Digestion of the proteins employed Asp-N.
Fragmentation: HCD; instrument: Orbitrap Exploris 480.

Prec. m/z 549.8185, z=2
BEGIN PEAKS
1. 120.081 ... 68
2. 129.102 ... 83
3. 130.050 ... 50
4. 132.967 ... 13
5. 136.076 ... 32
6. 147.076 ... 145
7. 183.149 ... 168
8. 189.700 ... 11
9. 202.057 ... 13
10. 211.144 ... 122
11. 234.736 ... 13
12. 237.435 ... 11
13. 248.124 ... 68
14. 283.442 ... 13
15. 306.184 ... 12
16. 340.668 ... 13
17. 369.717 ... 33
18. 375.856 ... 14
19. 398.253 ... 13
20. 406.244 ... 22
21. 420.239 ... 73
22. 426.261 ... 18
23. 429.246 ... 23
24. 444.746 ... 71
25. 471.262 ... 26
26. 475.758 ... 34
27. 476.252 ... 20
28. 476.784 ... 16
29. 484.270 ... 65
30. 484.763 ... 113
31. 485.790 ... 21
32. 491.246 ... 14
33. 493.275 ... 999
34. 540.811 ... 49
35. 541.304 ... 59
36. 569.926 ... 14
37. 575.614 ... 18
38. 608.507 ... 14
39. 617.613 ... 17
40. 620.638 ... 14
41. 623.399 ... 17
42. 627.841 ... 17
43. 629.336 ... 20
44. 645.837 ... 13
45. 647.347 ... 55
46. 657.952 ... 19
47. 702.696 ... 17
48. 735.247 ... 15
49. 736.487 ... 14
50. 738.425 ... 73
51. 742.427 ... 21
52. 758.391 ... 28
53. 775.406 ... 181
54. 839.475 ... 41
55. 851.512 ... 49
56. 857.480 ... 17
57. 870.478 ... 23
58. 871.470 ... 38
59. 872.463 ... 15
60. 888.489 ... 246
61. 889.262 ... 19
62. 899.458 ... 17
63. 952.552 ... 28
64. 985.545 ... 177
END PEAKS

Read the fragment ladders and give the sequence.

The precursor has m/z 549.8185 and charge 2+, which gives a neutral mass of 1097.622 Da.

For the y series, read from the C-terminus and start from water plus a proton (19.018):
y1 147.076: +128.058 = Q
y2 248.124: +101.048 = T
y4 491.246: +243.122 = perhaps D + K, or R + S (order unknown)
y5 647.347: +156.101 = R
y6 775.406: +128.059 = Q
y7 888.489: +113.083 = L/I
y8 985.545: +97.056 = P
The whole peptide (MH+) lies 113.08 above the last y ion, matching L/I

b ladder, read from the N-terminal end, beginning with a proton (1.007):
b2 211.144: +210.137 = perhaps L/I + P (order unknown)
b ion 736.487: +525.343 = an unassigned stretch
b ion 851.512: +115.025 = D
b ion 952.552: +101.040 = T
What remains between the final b ion and the whole peptide (MH+, less water)? 128.07 = Q

Given the precursor mass, the b ion at 736.487 and the y ion at 491.246 break bonds that are 128.10 apart: K

Match: LPLQRKDTQ, calculated mass 1097.619 Da. Note that the steps do not separate L from I.

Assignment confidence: near certain
Peak identities: 493.275 (y(8)++); 888.489 (y(7)); 775.406 (y(6)); 985.545 (y(8)); 183.149 (a(2)); 147.076 (y(1)); 211.144 (b(2)); 484.763 (y(8)-NH3++); 738.425 (int PLQRKD); 444.746 (y(7)++); 248.124 (y(2)); 484.270 (y(8)-H2O++); 541.304 (precursor-NH3++); 647.347 (y(5)); 130.050 (y(1)-NH3); 540.811 (precursor-H2O++); 851.512 (b(7)); 871.470 (y(7)-NH3); 952.552 (b(8)); 758.391 (y(6)-NH3); 870.478 (y(7)-H2O); 629.336 (y(5)-H2O); 426.261 (b(7)++); 623.399 (int PLQRK); 476.784 (b(8)++); 736.487 (b(6)); 491.246 (y(4)); 398.253 (int LQR)